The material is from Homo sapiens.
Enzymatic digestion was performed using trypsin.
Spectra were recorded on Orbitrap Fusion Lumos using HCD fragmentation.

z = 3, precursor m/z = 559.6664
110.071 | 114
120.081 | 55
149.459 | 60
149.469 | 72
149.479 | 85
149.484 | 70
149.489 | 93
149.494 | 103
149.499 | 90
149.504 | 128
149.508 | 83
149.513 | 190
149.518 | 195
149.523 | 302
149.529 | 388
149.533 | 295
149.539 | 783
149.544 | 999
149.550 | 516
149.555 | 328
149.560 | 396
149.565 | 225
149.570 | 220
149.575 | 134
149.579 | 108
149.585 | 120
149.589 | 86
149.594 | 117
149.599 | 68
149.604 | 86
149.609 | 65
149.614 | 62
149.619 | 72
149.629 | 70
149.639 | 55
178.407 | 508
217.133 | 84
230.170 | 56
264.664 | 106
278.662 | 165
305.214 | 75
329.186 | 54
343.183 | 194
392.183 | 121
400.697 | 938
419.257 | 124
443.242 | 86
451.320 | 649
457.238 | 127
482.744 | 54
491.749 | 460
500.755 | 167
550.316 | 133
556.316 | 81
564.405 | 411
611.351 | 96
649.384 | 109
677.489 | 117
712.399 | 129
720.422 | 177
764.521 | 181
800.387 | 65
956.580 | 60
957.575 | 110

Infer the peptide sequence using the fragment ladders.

Precursor m/z = 559.6664, charge = 3+, neutral mass = 1675.977 Da.

y ions, from the C-terminus, starting at water plus a proton (19.018):
y1 451.320: +432.302 = K(+304.21)
y2 564.405: +113.085 = L/I
y3 677.489: +113.084 = L/I
y4 764.521: +87.032 = S
Going from the last y ion to the whole peptide (MH+): 912.46 = residues not identified by this step

b series, reading in from the N-terminus, initial value a proton (1.007):
b1 419.257: +418.250 = N with the terminal +304.21
b2 556.316: +137.059 = H
b4 800.387: +244.071 = a gap (could be D + E, or M(+15.99) + P, in either order)

Given the precursor mass, the b ion at 800.387 and the y ion at 764.521 break bonds that are 113.08 apart: L/I

These steps get as far as (+304.21)-NH<gap 244.071>LSLLK(+304.21), leaving the gaps open. Read L as L or I.

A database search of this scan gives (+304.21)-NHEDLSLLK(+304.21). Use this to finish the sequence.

The gap of 244.071 is ED, calculated 244.070.
Its calculated mass is 1675.975 Da, and the precursor gives 1675.977.

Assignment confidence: confident, 99%
Interpreted peaks: b4++ at 400.70, y1 at 451.32, b6-H2O++ at 491.75, y2 at 564.41, b3++ at 343.18, y4 at 764.52, b6++ at 500.76, b2++ at 278.66, b5++ at 457.24, b1 at 419.26, b4-NH3++ at 392.18, y3 at 677.49, imm(H) at 110.07, b2 at 556.32, cleaved tag at 305.21, b4 at 800.39